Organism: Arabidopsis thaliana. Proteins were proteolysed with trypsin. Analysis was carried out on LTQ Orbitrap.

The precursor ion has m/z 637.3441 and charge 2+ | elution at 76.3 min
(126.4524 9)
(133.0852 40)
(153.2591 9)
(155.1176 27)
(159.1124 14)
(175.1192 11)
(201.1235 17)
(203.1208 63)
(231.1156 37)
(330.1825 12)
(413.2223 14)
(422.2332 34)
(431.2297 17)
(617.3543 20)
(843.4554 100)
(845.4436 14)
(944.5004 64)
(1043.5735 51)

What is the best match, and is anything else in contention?
1) VMVTPEEVITR (prob. 0.99)

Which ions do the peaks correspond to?
ion	m/z
y(1)	175.1192
y(5)	617.3543
y(7)	843.4554
y(7)++	422.2332
y(8)	944.5004
y(9)	1043.5735
b(2)	231.1156
b(3)	330.1825
b(4)	431.2297
b(4)-H2O	413.2223
a(2)	203.1208
int VT	201.1235

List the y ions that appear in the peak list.
y1, y5, y7, y8 and y9.

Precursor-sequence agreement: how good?
The error is -0.9 ppm, given a calculated m/z of 637.3447.

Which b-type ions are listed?
b2, b3 and b4.